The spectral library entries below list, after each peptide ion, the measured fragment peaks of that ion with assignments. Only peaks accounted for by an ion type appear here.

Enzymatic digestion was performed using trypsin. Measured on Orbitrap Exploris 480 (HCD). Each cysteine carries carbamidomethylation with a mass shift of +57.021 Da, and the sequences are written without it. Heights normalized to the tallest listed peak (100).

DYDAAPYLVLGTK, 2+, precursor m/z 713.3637
<peaks>
251.10 | 100.0 a2
136.08 | 68.9 Y immonium
394.12 | 59.8 b3
890.53 | 54.7 y8
279.10 | 35.9 b2
465.16 | 22.8 b4
418.27 | 21.1 y4
350.13 | 19.4 int. YDA
129.10 | 17.1 y1-H2O
147.11 | 16.9 y1
374.21 | 15.0 int. PYL
961.57 | 12.1 y9
248.16 | 11.4 y2
473.28 | 11.3 int. PYLV
258.11 | 10.4 int. DAA
517.33 | 8.1 y5
305.18 | 7.6 y3
</peaks>
Probability: 99%

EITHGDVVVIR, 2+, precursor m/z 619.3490
<peaks>
757.46 | 100.0 y7
610.34 | 73.6 precursor-H2O^2
447.76 | 72.8 y8^2
498.29 | 59.2 y9^2
110.07 | 52.7 H immonium
215.14 | 40.3 a2
175.12 | 33.5 y1
894.52 | 31.0 y8
995.56 | 26.4 y9
585.41 | 20.8 y5
239.11 | 17.9 int. TH
700.44 | 14.8 y6
243.13 | 13.3 b2
463.23 | 9.0 b4-H2O
102.05 | 8.3 a1
195.09 | 7.4 int. HG
486.34 | 7.4 y4
554.83 | 7.1 y10^2
211.12 | 6.7 int. TH-CO
387.27 | 6.5 y3
326.17 | 6.5 b3-H2O
453.25 | 5.5 a4
481.24 | 5.4 b4
225.12 | 5.1 b2-H2O
489.28 | 5.1 y9-H2O^2
288.20 | 4.6 y2
</peaks>
Probability: 99%

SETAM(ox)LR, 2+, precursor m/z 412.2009
<peaks>
189.09 | 100.0 a2
607.32 | 91.0 y5
543.33 | 73.9 y5-CH4SO
217.08 | 52.0 b2
506.28 | 28.6 y4
175.12 | 19.5 y1
442.28 | 16.9 y4-CH4SO
435.24 | 15.1 y3
288.20 | 12.8 y2
102.05 | 10.8 E immonium
403.20 | 8.1 precursor-H2O^2
371.24 | 6.6 y3-CH4SO
718.36 | 5.1 y6-H2O
173.09 | 4.7 int. TA
145.10 | 4.4 int. TA-CO
295.16 | 4.3 y5-H2O^2
158.09 | 4.1 y1-NH3
304.16 | 4.1 y5^2
736.37 | 3.2 y6
155.08 | 3.2 int. TA-H2O
</peaks>
Probability: 99%

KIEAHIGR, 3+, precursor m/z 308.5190
<peaks>
175.12 | 100.0 y1
110.07 | 52.1 H immonium
345.22 | 40.9 y3
302.84 | 31.3 precursor-NH3^3
232.14 | 29.0 y2
553.32 | 26.4 y5
241.65 | 25.4 y4^2
398.23 | 23.8 y7^2
682.36 | 21.9 y6
158.09 | 21.2 y1-NH3
332.68 | 20.7 y6-H2O^2
277.16 | 19.1 y5^2
341.68 | 15.9 y6^2
</peaks>
Probability: 99%